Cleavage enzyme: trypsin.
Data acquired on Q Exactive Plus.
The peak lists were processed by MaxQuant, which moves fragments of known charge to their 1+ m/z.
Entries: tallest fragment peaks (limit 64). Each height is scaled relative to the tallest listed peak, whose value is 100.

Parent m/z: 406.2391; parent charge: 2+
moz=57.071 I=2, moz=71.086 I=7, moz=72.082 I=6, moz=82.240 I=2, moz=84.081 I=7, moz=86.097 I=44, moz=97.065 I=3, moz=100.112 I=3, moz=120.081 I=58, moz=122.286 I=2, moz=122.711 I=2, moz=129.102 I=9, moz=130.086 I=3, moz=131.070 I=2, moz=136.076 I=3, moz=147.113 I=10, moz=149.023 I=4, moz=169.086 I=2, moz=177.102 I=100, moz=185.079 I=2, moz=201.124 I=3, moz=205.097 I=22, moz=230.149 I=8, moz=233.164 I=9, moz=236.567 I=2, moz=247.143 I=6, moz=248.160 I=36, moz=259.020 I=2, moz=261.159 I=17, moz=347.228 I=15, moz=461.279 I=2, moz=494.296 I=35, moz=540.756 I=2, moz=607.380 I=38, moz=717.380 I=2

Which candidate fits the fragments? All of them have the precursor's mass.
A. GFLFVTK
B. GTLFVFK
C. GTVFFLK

A, sequence GFLFVTK.

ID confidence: secure
Fragment assignments: a2 at 177.10, immonium F at 120.08, immonium L/I at 86.10, y5 at 607.38, y2 at 248.16, y4 at 494.30, b2 at 205.10, FL internal at 261.16, y3 at 347.23, y1 at 147.11, FL-CO internal at 233.16, y1-H2O at 129.10, y2-H2O at 230.15, immonium K-NH3 at 84.08, immonium V at 72.08, FV internal at 247.14, y1-NH3 at 130.09, VT internal at 201.12